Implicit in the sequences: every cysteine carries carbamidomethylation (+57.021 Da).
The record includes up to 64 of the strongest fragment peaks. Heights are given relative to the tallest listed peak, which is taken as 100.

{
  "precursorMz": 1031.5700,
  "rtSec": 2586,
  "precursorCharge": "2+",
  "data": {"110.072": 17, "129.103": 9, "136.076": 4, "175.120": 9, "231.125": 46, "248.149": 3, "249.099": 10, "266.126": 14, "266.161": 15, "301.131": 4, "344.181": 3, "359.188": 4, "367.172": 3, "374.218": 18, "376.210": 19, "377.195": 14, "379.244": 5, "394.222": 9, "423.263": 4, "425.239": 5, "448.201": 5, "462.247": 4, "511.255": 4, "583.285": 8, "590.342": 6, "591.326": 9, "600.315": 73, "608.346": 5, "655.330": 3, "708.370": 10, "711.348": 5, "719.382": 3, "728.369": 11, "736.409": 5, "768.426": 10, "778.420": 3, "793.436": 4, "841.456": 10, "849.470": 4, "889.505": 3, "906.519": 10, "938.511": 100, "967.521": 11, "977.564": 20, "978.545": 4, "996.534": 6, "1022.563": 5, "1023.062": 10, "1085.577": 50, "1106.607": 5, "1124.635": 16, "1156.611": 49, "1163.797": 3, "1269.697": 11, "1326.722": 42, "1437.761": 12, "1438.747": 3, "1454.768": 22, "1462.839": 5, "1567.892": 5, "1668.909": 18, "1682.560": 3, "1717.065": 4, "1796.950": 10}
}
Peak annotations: 938.511: y8, 600.315: y5, 1085.577: y9, 1156.611: y10, 1326.722: y12, 1454.768: y13, 977.564: b9, 376.210: b3-H2O, 1668.909: y15, 374.218: y3, 110.072: imm(H), 1124.635: b10, 266.161: b2, 377.195: b3-NH3, 266.126: int(HQ), 1437.761: y13-NH3, 967.521: y17^2, 1269.697: y11, 728.369: y6, 906.519: b8, 1023.062: p-NH3^2, 1796.950: y16, 841.456: y7, 394.222: b3, 591.326: b5-NH3, 175.120: y1, 583.285: y5-NH3, 590.342: b5-H2O, 1462.839: b13, 608.346: b5, 1022.563: p-H2O^2, 711.348: y6-NH3, 736.409: b6, 1106.607: b10-H2O, 793.436: b7, 719.382: b6-NH3, 248.149: b2-H2O, 889.505: b8-NH3, 367.172: int(HQT)
Putative IDs:
* KHQTLQGLAFPLQPEAQR (99%)
Modifications: none | Chemical formula: C92H148N28O26 | Calculated mass: 2061.1120 Da | Precursor mass error: +6.5 ppm | Explained intensity: 80% | Protein: Twinfilin-2 (TWF2, Q6IBS0) | Location: 171-188 | Species: Homo sapiens | Observed mass: 2061.125 Da

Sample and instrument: Organism of origin: Homo sapiens. The fragmentation method was HCD.